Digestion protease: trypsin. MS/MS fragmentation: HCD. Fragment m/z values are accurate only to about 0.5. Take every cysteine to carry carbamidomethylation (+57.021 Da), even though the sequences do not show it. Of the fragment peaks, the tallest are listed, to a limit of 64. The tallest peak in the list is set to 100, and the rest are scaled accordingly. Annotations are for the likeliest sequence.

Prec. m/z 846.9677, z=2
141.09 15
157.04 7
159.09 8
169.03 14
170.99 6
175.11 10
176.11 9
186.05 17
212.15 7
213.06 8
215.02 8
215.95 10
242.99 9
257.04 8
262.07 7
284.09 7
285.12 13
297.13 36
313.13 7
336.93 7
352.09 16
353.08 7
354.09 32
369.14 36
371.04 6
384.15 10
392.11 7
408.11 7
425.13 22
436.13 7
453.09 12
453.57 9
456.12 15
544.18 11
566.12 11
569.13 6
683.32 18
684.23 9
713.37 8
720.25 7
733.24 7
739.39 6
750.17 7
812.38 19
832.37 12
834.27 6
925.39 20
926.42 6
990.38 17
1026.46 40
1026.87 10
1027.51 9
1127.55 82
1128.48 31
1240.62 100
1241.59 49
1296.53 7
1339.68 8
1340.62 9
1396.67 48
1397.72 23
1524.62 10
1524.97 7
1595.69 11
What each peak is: a2 141.09 | y1-H2O 157.04 | b2 169.03 | y1 175.11 | b3 297.13 | b4-NH3 336.93 | y3-NH3 352.09 | b4 354.09 | y3 369.14 | a5 425.13 | b5-NH3 436.13 | b5 453.09 | y4 456.12 | b6 566.12 | y5 569.13 | y6 683.32 | y6 iso1 684.23 | y7 812.38 | y8 925.39 | y8 iso1 926.42 | y9 1026.46 | y10 1127.55 | y10 iso1 1128.48 | y11 1240.62 | y11 iso1 1241.59 | y12 1339.68 | y13 1396.67 | y13 iso1 1397.72 | y14 1524.62 | y15 1595.69
Plausible peptides:
1. PAQGVITTLENISPPR (0.99)
Modifications: none
Formula: C74H125N21O24
Calculated monoisotopic mass: 1691.9206 Da
Share of listed intensity explained: 71%
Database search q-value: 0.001
Measured neutral mass: 1691.921 Da